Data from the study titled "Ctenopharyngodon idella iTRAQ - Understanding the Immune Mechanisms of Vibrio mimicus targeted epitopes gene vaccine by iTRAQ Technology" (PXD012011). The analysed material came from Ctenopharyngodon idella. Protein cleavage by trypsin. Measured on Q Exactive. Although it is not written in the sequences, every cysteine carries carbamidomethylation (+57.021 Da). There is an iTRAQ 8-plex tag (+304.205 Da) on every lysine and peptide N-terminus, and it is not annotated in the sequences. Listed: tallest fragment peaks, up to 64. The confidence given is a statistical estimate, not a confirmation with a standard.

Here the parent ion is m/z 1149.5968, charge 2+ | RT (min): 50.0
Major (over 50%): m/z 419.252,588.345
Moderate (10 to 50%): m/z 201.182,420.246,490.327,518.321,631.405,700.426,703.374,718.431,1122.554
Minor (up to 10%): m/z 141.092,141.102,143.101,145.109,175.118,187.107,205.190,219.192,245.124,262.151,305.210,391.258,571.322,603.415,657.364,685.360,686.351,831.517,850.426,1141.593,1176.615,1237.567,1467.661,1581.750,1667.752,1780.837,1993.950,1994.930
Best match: NVLSLTEDGSQFN(+0.98)NLVSR
Chance of being right: 0.98
Modifications: deamidation on N13 | Molecular formula: C91[13C]7H160N27[15N]O35 | Calculated monoisotopic mass: 2297.1806 Da | Precursor error: -0.7 ppm | Share of listed intensity explained: 84% | Source protein: Integrin beta (ITGB1, A0A344UYH3) | Position in protein: 205-222 | Protein's organism: Ctenopharyngodon idella | Neutral mass: 2297.179 Da
Assigned peaks:
175.118 → y(1) +R
262.151 → y(2) +S
588.345 → y(5) +NLV
703.374 → y(6) +N(+0.98)
850.426 → y(7) +F
1122.554 → y(10) +GSQ
1237.567 → y(11) +D
1467.661 → y(13) +TE
1667.752 → y(15) +SL
1780.837 → y(16) +L
419.252 → b(1) +N
518.321 → b(2) +V
631.405 → b(3) +L
718.431 → b(4) +S
831.517 → b(5) +L
1176.615 → b(8) +TED
245.124 → y(2)-NH3
571.322 → y(5)-NH3
685.360 → y(6)-H2O
686.351 → y(6)-NH3
700.426 → b(4)-H2O
391.258 → a(1)
490.327 → a(2)
603.415 → a(3)
187.107 → int(VS)
305.210 → tag ion